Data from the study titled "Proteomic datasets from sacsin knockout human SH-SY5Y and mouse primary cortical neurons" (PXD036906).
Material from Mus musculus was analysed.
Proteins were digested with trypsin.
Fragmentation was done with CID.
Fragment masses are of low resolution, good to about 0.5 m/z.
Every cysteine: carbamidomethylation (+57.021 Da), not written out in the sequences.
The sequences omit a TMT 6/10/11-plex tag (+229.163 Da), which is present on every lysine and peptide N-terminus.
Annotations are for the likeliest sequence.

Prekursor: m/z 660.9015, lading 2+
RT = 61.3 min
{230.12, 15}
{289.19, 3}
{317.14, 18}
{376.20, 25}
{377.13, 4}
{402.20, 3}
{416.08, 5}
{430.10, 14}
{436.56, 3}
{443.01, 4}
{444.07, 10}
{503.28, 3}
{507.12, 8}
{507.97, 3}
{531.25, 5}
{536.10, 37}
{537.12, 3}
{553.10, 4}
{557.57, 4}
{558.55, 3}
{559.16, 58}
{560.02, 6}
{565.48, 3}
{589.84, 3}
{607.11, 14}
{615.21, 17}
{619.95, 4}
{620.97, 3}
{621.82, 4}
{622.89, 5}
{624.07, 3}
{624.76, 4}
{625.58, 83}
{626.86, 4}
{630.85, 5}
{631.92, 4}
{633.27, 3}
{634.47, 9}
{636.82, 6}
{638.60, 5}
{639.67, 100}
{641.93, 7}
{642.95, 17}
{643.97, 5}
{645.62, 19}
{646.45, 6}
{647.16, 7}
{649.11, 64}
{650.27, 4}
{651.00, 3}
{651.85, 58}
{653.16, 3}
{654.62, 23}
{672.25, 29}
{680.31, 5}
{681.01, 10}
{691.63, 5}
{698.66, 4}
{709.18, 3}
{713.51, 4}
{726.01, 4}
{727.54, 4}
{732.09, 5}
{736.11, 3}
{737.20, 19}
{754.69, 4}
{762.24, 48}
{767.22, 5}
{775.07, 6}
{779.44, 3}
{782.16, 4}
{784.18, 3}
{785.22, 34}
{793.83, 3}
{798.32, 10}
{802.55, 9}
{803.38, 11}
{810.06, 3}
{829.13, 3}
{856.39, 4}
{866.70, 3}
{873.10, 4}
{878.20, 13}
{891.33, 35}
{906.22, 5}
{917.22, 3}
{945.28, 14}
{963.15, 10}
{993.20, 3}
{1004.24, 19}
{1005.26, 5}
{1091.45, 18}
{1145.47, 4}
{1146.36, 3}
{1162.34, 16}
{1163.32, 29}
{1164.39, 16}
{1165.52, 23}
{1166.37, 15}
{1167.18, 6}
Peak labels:
376.20 y1 +K
536.10 y2 +C
649.11 y3 +L
762.24 y4 +I
891.33 y5 +E
1004.24 y6 +L
317.14 b1 +S
430.10 b2 +L
559.16 b3 +E
672.25 b4 +I
785.22 b5 +L
945.28 b6 +C
767.22 b5-H2O
402.20 a2
531.25 a3
651.85 precursor-H2O(2+)
377.13 y1 M+1
537.12 y2 M+1
560.02 b3 M+1
650.27 y3 M+1
1005.26 y6 M+1
ID: SLEILCK (70%)